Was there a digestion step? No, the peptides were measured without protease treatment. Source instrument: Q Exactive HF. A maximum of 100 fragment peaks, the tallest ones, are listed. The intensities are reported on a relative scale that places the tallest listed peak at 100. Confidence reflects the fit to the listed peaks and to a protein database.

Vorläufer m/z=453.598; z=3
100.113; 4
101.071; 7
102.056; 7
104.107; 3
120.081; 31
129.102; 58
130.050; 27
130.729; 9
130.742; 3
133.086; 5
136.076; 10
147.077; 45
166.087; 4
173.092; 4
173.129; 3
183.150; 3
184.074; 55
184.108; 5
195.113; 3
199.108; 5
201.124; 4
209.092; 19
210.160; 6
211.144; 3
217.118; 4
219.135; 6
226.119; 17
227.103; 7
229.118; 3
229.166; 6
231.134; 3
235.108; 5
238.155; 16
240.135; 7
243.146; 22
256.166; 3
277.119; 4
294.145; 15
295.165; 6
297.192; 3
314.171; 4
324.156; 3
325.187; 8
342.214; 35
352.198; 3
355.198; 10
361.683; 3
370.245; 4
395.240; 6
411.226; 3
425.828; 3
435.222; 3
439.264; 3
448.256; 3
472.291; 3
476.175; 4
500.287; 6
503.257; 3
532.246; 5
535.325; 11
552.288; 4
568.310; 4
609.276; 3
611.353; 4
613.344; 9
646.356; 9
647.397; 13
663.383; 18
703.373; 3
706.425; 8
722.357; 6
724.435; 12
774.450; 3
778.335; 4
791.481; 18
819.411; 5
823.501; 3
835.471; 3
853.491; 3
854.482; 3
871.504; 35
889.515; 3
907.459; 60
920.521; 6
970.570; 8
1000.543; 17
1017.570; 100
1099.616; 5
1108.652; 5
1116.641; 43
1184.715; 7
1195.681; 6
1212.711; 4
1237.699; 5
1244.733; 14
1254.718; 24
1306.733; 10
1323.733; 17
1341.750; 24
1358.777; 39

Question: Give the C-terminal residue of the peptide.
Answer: Glutamine, Q.

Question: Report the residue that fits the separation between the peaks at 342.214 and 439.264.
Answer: Between the peaks lies a gap of 97.050, matching proline (P), for which the residue mass is 97.053.

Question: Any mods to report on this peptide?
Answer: No.

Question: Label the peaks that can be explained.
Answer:
- 147.08: y1
- 294.15: y2
- 535.33: y4
- 663.38: y5
- 791.48: y6
- 920.52: y7
- 1017.57: y8
- 1116.64: y9
- 1244.73: y10
- 243.15: b2
- 342.21: b3
- 439.26: b4
- 568.31: b5
- 1212.71: b10
- 130.05: y1-NH3
- 277.12: y2-NH3
- 646.36: y5-NH3
- 774.45: y6-NH3
- 1000.54: y8-NH3
- 500.29: y8-H2O²⁺
- 1099.62: y9-NH3
- 226.12: b2-NH3
- 325.19: b3-NH3
- 1195.68: b10-NH3
- 1184.72: a10
- 1358.78: p
- 199.11: internal-PE-CO
- 209.09: internal-PE-H2O
- 227.10: internal-PE
- 355.20: internal-PEK
- 370.25: internal-QKL
- 611.35: internal-PEKQK
- 724.44: internal-PEKQKL
- 101.07: immonium Q
- 102.06: immonium E
- 120.08: immonium F

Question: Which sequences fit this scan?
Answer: NKVPEKQKLFQ
Posterior probability: 99%

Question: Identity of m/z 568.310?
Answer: m/z 568.310 = b5; the first 5 residues (NKVPE), charge 1+.

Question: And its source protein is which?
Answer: Putative cytochrome c oxidase subunit 7A3, mitochondrial (COX7A2P2, O60397), residues 26 to 36; the same sequence is also encoded elsewhere (other genes: 1).

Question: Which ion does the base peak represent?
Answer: The peak at m/z 1017.570 comes from y8, that is, the last 8 residues (PEKQKLFQ), charge 1+.